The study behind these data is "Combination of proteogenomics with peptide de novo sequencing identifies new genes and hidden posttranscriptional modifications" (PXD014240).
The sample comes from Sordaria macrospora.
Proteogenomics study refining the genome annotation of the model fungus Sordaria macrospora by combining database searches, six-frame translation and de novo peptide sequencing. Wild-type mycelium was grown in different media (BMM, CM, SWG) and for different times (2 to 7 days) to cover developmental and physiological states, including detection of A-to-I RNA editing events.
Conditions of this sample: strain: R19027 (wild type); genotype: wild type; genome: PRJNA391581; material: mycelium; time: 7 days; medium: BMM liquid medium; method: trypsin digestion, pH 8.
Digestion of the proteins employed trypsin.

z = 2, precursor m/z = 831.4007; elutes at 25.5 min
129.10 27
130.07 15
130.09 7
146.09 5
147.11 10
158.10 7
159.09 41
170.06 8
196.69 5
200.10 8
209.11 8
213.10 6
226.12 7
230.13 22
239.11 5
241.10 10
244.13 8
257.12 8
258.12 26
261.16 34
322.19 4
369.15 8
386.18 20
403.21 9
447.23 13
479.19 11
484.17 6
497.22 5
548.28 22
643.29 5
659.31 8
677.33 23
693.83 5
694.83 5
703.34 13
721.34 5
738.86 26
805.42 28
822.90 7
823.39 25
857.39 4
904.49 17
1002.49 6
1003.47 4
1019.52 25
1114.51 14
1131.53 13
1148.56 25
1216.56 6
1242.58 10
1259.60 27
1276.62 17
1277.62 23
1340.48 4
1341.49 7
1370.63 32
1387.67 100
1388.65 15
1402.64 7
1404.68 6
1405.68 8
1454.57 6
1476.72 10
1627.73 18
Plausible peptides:
1. WAQQEDVKETWNK 99%
Modifications: none
Calculated monoisotopic mass: 1660.7845 Da
Mass error: +1.4 ppm
Matched intensity: 57%
Bond coverage: 11 of 12
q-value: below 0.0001
Source protein: PRISE-like Rossmann-fold domain-containing protein (SMACR_01570, A0A8S8ZZ94)
Organism: Sordaria macrospora
Order not fixed by the main ion series: W1-A2
Peak labels:
m/z 129.10: y1-H2O
m/z 130.09: y1-NH3
m/z 147.11: y1
m/z 159.09: W immonium
m/z 200.10: internal AQ
m/z 230.13: a2
m/z 244.13: y2-NH3
m/z 257.12: internal QQ
m/z 258.12: b2
m/z 261.16: y2
m/z 369.15: b3-NH3
m/z 386.18: b3
m/z 403.21: y6^2+
m/z 447.23: y3
m/z 497.22: b4-NH3
m/z 548.28: y4
m/z 643.29: b5
m/z 659.31: y5-H2O
m/z 677.33: y5
m/z 693.83: y11-H2O^2+
m/z 805.42: y6
m/z 857.39: b7
m/z 904.49: y7
m/z 1002.49: y8-NH3
m/z 1019.52: y8
m/z 1114.51: b9
m/z 1131.53: y9-NH3
m/z 1148.56: y9
m/z 1259.60: y10-NH3
m/z 1276.62: y10
m/z 1277.62: y10 iso1
m/z 1404.68: y11
m/z 1405.68: y11 iso1